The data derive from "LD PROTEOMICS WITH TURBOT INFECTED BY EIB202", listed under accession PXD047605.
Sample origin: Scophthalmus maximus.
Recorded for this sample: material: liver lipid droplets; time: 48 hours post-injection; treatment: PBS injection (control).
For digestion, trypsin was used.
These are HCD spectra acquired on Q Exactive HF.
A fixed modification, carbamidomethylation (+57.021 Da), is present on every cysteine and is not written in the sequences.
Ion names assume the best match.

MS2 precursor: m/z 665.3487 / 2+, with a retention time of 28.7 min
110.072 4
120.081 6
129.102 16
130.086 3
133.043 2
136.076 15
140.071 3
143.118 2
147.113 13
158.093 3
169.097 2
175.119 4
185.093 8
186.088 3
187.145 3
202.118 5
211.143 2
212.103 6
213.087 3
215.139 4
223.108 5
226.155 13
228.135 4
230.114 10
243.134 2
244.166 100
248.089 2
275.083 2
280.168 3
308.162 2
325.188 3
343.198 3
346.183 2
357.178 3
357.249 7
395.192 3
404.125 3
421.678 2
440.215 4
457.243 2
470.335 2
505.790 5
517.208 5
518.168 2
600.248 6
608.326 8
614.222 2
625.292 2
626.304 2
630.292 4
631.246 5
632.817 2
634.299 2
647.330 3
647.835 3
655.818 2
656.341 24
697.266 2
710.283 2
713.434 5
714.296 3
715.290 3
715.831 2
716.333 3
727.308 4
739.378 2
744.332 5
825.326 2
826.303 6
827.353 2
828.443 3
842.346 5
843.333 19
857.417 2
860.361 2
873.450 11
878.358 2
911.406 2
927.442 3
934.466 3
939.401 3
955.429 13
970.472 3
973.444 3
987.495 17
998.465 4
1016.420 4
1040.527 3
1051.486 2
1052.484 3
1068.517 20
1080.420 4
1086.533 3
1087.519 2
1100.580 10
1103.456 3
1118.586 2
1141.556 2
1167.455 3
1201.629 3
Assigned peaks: y1 147.113 | y2 244.166 | y3 357.249 | y4 470.335 | y7 873.450 | y8 987.495 | y9 1100.580 | y10 1201.629 | b2 230.114 | b3 343.198 | b4 457.243 | b7 860.361 | b8 973.444 | b9 1086.533 | y1-H2O 129.102 | y1-NH3 130.086 | y2-H2O 226.155 | y8-NH3 970.472 | b2-H2O 212.103 | b2-NH3 213.087 | b3-H2O 325.188 | b4-NH3 440.215 | b5-NH3 600.248 | b6-NH3 714.296 | b7-H2O 842.346 | b7-NH3 843.333 | b8-H2O 955.429 | b9-H2O 1068.517 | a2 202.118 | precursor-H2O++ 656.341 | internal-TL-CO 187.145 | internal-IP 211.143 | internal-TL 215.139 | internal-LN 228.135 | internal-EL 243.134 | internal-NC 275.083 | internal-NEL 357.178 | internal-CNE 404.125 | internal-CNEL 517.208 | internal-NCNE 518.168 | immonium C(cam) 133.043
Top candidate: QTLNCNELIPK (0.99)
Calculated monoisotopic mass: 1328.6758 Da
Error: +5.3 ppm
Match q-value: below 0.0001
Neutral mass: 1328.683 Da